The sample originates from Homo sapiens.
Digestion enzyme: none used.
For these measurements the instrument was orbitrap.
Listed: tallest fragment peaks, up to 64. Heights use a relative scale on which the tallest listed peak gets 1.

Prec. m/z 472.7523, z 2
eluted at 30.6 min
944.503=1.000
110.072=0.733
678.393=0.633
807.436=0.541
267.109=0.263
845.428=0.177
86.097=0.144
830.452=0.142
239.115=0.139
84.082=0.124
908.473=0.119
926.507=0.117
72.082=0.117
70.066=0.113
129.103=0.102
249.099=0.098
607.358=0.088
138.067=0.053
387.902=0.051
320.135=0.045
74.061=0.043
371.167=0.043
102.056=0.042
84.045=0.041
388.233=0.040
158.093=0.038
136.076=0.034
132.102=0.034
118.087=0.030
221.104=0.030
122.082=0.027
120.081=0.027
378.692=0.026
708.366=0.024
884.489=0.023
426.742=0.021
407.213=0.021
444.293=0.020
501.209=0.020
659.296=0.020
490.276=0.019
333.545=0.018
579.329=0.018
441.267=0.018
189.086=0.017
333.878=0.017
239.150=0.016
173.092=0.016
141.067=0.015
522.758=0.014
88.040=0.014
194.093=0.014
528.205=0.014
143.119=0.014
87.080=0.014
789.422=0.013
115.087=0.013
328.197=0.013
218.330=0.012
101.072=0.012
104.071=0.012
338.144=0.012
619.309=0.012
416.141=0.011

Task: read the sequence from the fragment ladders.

Converting the precursor at m/z 472.7523 (2+) to neutral mass gives 943.490 Da.

y ions: C-terminus first, starting mass water plus a proton (19.018):
y1 118.087: +99.069 = V
y? 444.293: +326.206 = an unresolved gap
y? 607.358: +163.065 = Y
y? 678.393: +71.035 = A
y? 807.436: +129.043 = E
Going from the last y ion to the whole peptide (MH+): 137.06 = H

From a start of one proton (1.007), the b ions read from the N-terminal end:
b2 267.109: +266.102 = perhaps E + H (order unknown)
b3 338.144: +71.035 = A
b4 501.209: +163.065 = Y

Together the steps give HEAY<326.206>V, with each open stretch written as its mass.

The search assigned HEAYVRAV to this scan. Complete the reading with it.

326.206 = VRA (calculated 326.207)
Peptide mass: 943.488 Da (calculated).

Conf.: 0.99
Labelled peaks:
72.082: imm V
84.045: imm E-H2O
102.056: imm E
110.072: imm H
118.087: y1
136.076: imm Y
239.115: a2
249.099: b2-H2O
267.109: b2
320.135: b3-H2O
328.197: y3-NH3
338.144: b3
378.692: b6^2
444.293: y4
490.276: int AYVR
501.209: b4
607.358: y5
678.393: y6
789.422: y7-H2O
807.436: y7